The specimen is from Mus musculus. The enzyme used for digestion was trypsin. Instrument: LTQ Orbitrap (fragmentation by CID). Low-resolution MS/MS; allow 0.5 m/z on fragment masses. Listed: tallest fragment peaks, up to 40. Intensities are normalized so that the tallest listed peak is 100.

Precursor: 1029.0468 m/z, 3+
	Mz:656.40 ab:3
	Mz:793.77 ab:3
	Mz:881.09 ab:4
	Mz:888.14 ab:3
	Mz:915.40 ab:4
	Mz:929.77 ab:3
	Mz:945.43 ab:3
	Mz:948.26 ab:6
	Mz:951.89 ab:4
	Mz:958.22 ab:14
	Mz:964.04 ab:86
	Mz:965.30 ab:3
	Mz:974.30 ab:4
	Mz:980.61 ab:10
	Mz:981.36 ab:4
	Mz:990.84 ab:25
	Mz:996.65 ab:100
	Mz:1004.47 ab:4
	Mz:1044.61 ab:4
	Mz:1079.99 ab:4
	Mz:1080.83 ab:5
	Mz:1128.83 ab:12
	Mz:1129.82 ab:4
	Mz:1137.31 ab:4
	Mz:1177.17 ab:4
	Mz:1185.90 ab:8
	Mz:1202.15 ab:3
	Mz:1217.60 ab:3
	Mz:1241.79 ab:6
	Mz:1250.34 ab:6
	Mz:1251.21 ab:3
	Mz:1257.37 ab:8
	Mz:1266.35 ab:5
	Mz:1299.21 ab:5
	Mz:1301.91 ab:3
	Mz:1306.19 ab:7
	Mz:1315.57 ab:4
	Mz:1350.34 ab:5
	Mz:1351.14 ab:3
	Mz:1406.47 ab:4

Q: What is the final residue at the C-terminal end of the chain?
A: R = arginine.

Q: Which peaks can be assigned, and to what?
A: 881.09 = y14-H3PO4^2+; 929.77 = y14^2+; 945.43 = b17^2+; 980.61 = y24-H2O^3+; 996.65 = precursor-H3PO4^3+; 1044.61 = b19-H3PO4^2+; 1079.99 = y18-H3PO4^2+; 1128.83 = y18^2+; 1185.90 = y19^2+

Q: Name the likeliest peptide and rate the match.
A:
1) GAQEAEENPDADREFDDES(+79.97)S(+79.97)EDGEKR (confidence 99%)

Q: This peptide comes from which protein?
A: Nuclear speckle splicing regulatory protein 1 (Nsrp1, Q5NCR9), residues 236 to 261.

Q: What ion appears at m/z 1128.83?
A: The m/z 1128.83 peak is y18^2+, meaning the last 18 residues (PDADREFDDESSEDGEKR), charge 2+.